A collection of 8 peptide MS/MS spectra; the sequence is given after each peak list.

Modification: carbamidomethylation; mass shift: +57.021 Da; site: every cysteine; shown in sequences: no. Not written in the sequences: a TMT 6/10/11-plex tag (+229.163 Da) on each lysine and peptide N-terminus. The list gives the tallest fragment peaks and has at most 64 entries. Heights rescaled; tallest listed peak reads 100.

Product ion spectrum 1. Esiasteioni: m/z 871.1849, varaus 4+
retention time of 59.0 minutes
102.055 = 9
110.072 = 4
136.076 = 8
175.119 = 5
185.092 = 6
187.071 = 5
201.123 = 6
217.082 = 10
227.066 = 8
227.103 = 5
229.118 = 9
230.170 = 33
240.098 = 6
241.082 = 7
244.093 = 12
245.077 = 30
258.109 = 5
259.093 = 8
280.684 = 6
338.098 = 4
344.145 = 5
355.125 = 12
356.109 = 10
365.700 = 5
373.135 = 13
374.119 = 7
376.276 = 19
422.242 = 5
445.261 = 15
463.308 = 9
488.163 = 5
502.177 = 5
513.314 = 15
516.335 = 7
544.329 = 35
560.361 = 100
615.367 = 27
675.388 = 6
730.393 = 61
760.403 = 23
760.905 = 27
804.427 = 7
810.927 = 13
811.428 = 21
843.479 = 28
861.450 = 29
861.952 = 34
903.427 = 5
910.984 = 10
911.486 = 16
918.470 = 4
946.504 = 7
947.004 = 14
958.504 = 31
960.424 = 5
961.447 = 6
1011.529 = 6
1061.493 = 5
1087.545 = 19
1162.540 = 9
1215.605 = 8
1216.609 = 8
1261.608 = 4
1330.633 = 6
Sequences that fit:
1. GGTVADLDEQDEEAVTTGGKEDEDPSK at M+2 - 99%
Molecular formula: C136[13C]12H238N33[15N]3O59
Share of listed intensity explained: 90%
Bond coverage: 20 of 26
Order not fixed by the main ion series: G1-T3, G18-K20, E21-D22
Assignments: 376.276 [y1], 463.308 [y2], 560.361 [y3], 280.684 [y3^2+], 675.388 [y4], 804.427 [y5], 760.403 [y10^2+], 810.927 [y11^2+], 861.450 [y12^2+], 910.984 [y13^2+], 946.504 [y14^2+], 1261.608 [y19^2+], 445.261 [b3], 544.329 [b4], 615.367 [b5], 730.393 [b6], 843.479 [b7], 958.504 [b8], 1087.545 [b9], 1215.605 [b10], 1330.633 [b11], 1216.609 [b20^2+], 516.335 [a4], 185.092 [int PS], 187.071 [int AD], 201.123 [int TV], 217.082 [int DE-CO], 227.066 [int DE-H2O], 229.118 [int DL], 240.098 [int EQ-H2O], 241.082 [int EE-H2O], 244.093 [int QD], 245.077 [int DE], 258.109 [int EQ], 259.093 [int EE], 344.145 [int DLD], 355.125 [int DEQ-H2O], 356.109 [int DEE-H2O], 373.135 [int DEQ], 374.119 [int DEE], 488.163 [int DEQD], 502.177 [int EQDE], 102.055 [immonium E], 230.170 [intact tag], 760.905 [y10^2+ isotope], 811.428 [y11^2+ isotope], 861.952 [y12^2+ isotope], 911.486 [y13^2+ isotope], 947.004 [y14^2+ isotope]

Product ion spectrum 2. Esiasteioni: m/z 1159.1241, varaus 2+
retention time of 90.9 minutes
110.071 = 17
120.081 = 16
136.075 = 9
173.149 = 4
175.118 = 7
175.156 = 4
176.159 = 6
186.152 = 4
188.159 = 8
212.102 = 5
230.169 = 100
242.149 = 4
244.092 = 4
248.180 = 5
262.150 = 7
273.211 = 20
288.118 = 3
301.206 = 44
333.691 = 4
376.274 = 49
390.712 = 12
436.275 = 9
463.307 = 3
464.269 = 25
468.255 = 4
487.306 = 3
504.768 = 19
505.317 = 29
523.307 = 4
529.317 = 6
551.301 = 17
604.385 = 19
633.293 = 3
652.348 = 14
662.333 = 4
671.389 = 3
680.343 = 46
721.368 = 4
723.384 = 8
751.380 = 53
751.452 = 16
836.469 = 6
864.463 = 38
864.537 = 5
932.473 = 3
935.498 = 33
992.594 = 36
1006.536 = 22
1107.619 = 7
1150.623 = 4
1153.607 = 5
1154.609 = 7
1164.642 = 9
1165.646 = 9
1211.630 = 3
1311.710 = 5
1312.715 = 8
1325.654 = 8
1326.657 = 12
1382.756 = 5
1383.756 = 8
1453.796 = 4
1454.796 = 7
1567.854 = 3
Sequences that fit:
1. AYSEALAAFGN[+0.9840]GALFVEK - 99%
Molecular formula: C102[13C]8H167N21[15N]2O31
Share of listed intensity explained: 83%
Bond coverage: 16 of 17
Order not fixed by the main ion series: G12-A13
Assignments: 376.274 [y1], 505.317 [y2], 604.385 [y3], 751.452 [y4], 864.537 [y5], 992.594 [y7], 1107.619 [y8], 1164.642 [y9], 1311.710 [y10], 1382.756 [y11], 1453.796 [y12], 301.206 [b1], 464.269 [b2], 551.301 [b3], 680.343 [b4], 751.380 [b5], 864.463 [b6], 935.498 [b7], 1006.536 [b8], 1153.607 [b9], 1325.654 [b11], 487.306 [y2-H2O], 662.333 [b4-H2O], 273.211 [a1], 436.275 [a2], 523.307 [a3], 652.348 [a4], 723.384 [a5], 836.469 [a6], 242.149 [int GAL], 244.092 [int N[+0.9840]GA], 288.118 [int SEA], 120.081 [immonium F], 136.075 [immonium Y], 230.169 [intact tag], 1154.609 [b9 isotope], 1165.646 [y9 isotope], 1312.715 [y10 isotope], 1326.657 [b11 isotope], 1454.796 [y12 isotope]

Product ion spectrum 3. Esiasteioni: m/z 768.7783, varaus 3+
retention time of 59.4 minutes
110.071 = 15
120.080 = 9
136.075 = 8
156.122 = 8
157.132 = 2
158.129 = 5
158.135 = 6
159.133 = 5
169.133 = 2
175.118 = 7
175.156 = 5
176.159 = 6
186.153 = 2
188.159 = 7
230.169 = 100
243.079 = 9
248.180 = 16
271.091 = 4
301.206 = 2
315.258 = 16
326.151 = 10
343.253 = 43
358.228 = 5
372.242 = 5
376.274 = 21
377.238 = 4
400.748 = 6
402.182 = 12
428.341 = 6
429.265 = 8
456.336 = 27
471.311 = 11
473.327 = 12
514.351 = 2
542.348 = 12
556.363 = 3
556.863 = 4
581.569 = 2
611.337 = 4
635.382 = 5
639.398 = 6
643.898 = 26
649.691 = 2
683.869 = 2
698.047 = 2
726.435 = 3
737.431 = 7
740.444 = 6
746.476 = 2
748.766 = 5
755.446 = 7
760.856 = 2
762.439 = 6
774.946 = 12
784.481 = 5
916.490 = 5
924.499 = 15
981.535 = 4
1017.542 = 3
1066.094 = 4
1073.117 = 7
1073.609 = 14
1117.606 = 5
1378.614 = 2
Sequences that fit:
1. LLPSDFDKEGNRPK at M+1 - 99%
Molecular formula: C95[13C]12H174N23[15N]3O29
Share of listed intensity explained: 55%
Bond coverage: 8 of 13
Order not fixed by the main ion series: P3-D5, F6-D7, K8-E9, N11-R12
Assignments: 376.274 [y1], 473.327 [y2], 372.242 [y4^2+], 400.748 [y5^2+], 643.898 [y7^2+], 774.946 [y9^2+], 924.499 [y12^2+], 343.253 [b1], 456.336 [b2], 755.446 [b5], 1017.542 [b7], 635.382 [y7-NH3^2+], 737.431 [b5-H2O], 315.258 [a1], 428.341 [a2], 762.439 [parent-H2O^3+], 120.080 [immonium F], 230.169 [intact tag]

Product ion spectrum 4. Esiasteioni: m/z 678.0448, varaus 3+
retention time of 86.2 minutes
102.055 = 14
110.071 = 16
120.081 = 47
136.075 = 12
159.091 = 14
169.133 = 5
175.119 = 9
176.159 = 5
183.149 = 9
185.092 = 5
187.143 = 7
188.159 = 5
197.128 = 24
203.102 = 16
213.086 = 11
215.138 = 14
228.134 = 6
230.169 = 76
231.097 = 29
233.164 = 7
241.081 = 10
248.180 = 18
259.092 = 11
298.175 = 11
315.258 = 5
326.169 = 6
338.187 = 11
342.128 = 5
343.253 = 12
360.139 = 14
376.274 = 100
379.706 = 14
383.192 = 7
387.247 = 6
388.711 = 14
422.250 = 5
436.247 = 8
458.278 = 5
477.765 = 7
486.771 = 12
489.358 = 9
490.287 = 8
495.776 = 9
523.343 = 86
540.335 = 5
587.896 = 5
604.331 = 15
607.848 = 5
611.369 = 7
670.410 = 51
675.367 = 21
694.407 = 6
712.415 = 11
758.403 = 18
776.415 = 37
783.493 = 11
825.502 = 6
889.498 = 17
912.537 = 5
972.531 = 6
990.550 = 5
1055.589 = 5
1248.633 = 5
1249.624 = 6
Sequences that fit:
1. LM[+15.9949]NATITEELFFK at M+1 - 99%
Molecular formula: C88[13C]8H153N17[15N]2O26S
Share of listed intensity explained: 74%
Bond coverage: 12 of 12
Order not fixed by the main ion series: none
Assignments: 376.274 [y1], 523.343 [y2], 670.410 [y3], 783.493 [y4], 912.537 [y5], 343.253 [b1], 490.287 [b2], 604.331 [b3], 675.367 [b4], 776.415 [b5], 889.498 [b6], 990.550 [b7], 1248.633 [b9], 540.335 [b3-CH4SO], 611.369 [b4-CH4SO], 712.415 [b5-CH4SO], 758.403 [b5-H2O], 825.502 [b6-CH4SO], 972.531 [b7-H2O], 1055.589 [b8-CH4SO], 315.258 [a1], 187.143 [int TI-CO], 197.128 [int TI-H2O], 203.102 [int TE-CO], 213.086 [int TE-H2O], 215.138 [int TI], 231.097 [int TE], 241.081 [int EE-H2O], 259.092 [int EE], 342.128 [int TEE-H2O], 360.139 [int TEE], 102.055 [immonium E], 120.081 [immonium F], 230.169 [intact tag]

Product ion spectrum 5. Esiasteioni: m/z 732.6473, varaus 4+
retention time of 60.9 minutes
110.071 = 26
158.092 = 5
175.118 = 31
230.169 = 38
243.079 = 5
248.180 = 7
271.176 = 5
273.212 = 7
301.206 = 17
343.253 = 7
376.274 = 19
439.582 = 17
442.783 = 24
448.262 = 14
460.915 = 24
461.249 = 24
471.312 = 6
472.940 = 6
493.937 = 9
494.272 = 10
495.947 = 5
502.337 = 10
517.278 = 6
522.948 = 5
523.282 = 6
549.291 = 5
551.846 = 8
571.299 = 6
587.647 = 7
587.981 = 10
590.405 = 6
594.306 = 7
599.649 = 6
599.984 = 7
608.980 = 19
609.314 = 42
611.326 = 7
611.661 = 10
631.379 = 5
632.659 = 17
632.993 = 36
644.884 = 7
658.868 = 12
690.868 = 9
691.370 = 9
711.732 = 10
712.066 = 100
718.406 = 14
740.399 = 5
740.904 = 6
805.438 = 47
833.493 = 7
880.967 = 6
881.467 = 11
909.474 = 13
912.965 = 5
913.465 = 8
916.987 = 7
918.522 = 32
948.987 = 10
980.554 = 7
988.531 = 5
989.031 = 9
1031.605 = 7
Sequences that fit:
1. APEKPM[+15.9949]HDVSSGNALLSSETILR at M+1 - 90%
2. APEKPMH[+15.9949]DVSSGNALLSSETILR at M+1 - 5%
Positional isomers that this scan does not fully resolve.
Molecular formula: C120[13C]8H214N32[15N]2O41S
Share of listed intensity explained: 57%
Bond coverage: 13 of 22
Order not fixed by the main ion series: P2-K4, P5-D8, S11-N13, T20-L22
Assignments (best match): 175.118 [y1], 502.337 [y4], 631.379 [y5], 718.406 [y6], 805.438 [y7], 918.522 [y8], 1031.605 [y9], 301.206 [b1], 442.783 [b4^2+], 690.868 [b8^2+], 460.915 [b8^3+], 740.399 [b9^2+], 493.937 [b9^3+], 522.948 [b10^3+], 912.965 [b13^2+], 608.980 [b13^3+], 632.659 [b14^3+], 158.092 [y1-NH3], 271.176 [y2-NH3], 273.212 [a1], 110.071 [immonium H], 230.169 [intact tag], 461.249 [b8^3+ isotope], 494.272 [b9^3+ isotope], 523.282 [b10^3+ isotope], 609.314 [b13^3+ isotope], 632.993 [b14^3+ isotope], 691.370 [b8^2+ isotope], 740.904 [b9^2+ isotope], 913.465 [b13^2+ isotope]

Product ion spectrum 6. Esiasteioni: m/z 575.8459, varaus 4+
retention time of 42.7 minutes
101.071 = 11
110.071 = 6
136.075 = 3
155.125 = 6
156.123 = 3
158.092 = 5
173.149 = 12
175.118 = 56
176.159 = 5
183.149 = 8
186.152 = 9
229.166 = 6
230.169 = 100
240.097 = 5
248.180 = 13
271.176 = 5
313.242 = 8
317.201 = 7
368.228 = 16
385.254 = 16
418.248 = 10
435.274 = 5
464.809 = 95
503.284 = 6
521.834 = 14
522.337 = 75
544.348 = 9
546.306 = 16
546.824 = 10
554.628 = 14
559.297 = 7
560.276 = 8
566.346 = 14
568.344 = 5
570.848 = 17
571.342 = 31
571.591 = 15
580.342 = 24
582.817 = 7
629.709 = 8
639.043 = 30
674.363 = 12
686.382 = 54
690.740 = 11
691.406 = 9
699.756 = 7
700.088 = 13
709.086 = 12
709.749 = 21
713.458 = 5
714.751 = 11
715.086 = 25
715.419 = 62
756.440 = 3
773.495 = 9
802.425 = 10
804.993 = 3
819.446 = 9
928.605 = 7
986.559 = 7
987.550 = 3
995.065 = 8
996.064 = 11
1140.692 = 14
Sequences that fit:
1. STQQQKPDSVKPLR at M+1 - 99%
Molecular formula: C92[13C]12H178N25[15N]3O29
Share of listed intensity explained: 54%
Bond coverage: 9 of 13
Order not fixed by the main ion series: P7-D8, S9-K11, P12-L13
Assignments: 175.118 [y1], 385.254 [y3], 928.605 [y6], 464.809 [y6^2+], 1140.692 [y8], 570.848 [y8^2+], 317.201 [b1], 418.248 [b2], 546.306 [b3], 674.363 [b4], 802.425 [b5], 580.342 [b6^2+], 686.382 [b8^2+], 639.043 [b11^3+], 709.086 [b13^3+], 158.092 [y1-NH3], 271.176 [y2-NH3], 368.228 [y3-NH3], 804.993 [y10-NH3^2+], 571.342 [parent-NH3^4+], 756.440 [int PDSVK], 101.071 [immonium Q], 230.169 [intact tag], 571.591 [parent-NH3^4+ isotope]

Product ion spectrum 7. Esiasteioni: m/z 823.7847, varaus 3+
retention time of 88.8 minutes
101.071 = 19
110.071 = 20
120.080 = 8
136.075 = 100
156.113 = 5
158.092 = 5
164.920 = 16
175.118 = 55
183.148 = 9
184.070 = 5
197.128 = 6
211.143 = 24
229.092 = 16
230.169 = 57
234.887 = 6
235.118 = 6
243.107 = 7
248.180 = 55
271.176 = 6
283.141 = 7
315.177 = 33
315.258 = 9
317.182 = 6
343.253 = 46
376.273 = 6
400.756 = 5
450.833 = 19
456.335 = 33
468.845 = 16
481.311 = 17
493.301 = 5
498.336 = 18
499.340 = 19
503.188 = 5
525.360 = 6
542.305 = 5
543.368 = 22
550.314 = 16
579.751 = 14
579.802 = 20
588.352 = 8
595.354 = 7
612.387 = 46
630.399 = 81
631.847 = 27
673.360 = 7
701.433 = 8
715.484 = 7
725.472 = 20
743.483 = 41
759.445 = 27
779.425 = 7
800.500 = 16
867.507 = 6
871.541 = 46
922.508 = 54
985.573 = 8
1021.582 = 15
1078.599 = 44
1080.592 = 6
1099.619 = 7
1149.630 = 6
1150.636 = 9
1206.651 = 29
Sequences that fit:
1. IISSIQNNYGAGVYFNPLIR at M+1 - 99%
Molecular formula: C111[13C]4H179N28[15N]O31
Share of listed intensity explained: 67%
Bond coverage: 16 of 19
Order not fixed by the main ion series: F15-N16, P17-I19
Assignments: 175.118 [y1], 498.336 [y4], 759.445 [y6], 922.508 [y7], 1021.582 [y8], 1078.599 [y9], 1149.630 [y10], 1206.651 [y11], 343.253 [b1], 456.335 [b2], 543.368 [b3], 630.399 [b4], 743.483 [b5], 871.541 [b6], 985.573 [b7], 1099.619 [b8], 158.092 [y1-NH3], 271.176 [y2-NH3], 481.311 [y4-NH3], 595.354 [y5-NH3], 525.360 [b3-H2O], 725.472 [b5-H2O], 315.258 [a1], 715.484 [a5], 183.148 [int PL-CO], 211.143 [int PL], 229.092 [int NN], 243.107 [int QN], 101.071 [immonium Q], 120.080 [immonium F], 136.075 [immonium Y], 230.169 [intact tag], 1150.636 [y10 isotope]

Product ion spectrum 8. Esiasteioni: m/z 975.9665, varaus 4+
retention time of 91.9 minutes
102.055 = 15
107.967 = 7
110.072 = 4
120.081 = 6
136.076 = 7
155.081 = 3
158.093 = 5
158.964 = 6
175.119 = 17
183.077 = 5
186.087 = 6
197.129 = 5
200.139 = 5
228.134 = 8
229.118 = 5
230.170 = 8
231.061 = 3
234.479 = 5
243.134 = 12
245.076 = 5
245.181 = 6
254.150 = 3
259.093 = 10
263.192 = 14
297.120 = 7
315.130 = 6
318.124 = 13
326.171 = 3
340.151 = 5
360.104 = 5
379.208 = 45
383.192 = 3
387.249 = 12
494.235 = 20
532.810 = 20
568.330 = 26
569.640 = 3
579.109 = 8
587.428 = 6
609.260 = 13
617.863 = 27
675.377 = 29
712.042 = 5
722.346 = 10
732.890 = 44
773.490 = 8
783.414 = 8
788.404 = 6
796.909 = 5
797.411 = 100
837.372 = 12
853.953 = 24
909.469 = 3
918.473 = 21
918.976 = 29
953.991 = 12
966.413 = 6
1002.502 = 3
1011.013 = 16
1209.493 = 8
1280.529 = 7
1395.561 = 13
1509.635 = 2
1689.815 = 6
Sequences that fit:
1. KADYQAVDDEIEANIEEIDANEEDIDDGFR at M+1 - 99%
Molecular formula: C160[13C]8H257N39[15N]2O65
Share of listed intensity explained: 85%
Bond coverage: 22 of 29
Order not fixed by the main ion series: A2-D3, Y4-Q5, I15-I18, N21-E22, G28-F29
Assignments: 175.119 [y1], 379.208 [y3], 494.235 [y4], 609.260 [y5], 722.346 [y6], 837.372 [y7], 966.413 [y8], 1209.493 [y10], 1280.529 [y11], 1395.561 [y12], 587.428 [b1], 773.490 [b3], 387.249 [b3^2+], 532.810 [b5^2+], 568.330 [b6^2+], 617.863 [b7^2+], 675.377 [b8^2+], 732.890 [b9^2+], 797.411 [b10^2+], 853.953 [b11^2+], 918.473 [b12^2+], 953.991 [b13^2+], 1011.013 [b14^2+], 158.093 [y1-NH3], 788.404 [b10-H2O^2+], 909.469 [b12-H2O^2+], 1002.502 [b14-NH3^2+], 186.087 [int AN], 200.139 [int NI-CO], 228.134 [int NI], 229.118 [int ID], 231.061 [int DD], 243.134 [int EI], 245.076 [int DE], 259.093 [int EE], 297.120 [int EAN-H2O], 315.130 [int EAN], 360.104 [int DDE], 102.055 [immonium E], 120.081 [immonium F], 136.076 [immonium Y], 230.170 [intact tag], 918.976 [b12^2+ isotope]

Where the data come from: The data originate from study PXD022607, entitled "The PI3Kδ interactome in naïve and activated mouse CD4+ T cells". Sampled organism(s): Mus musculus. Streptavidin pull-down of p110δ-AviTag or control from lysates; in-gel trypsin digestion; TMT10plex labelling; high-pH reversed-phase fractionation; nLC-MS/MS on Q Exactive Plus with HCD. Conditions of this sample: material: CD4+ T cell blasts; extract: streptavidin affinity purification; mixed: p110δ-AviTag vs control pull-down, unstimulated vs TCR-stimulated. The protein sample was treated with trypsin for digestion. Mass spectrometer: Q Exactive Plus. Fragmentation method: HCD.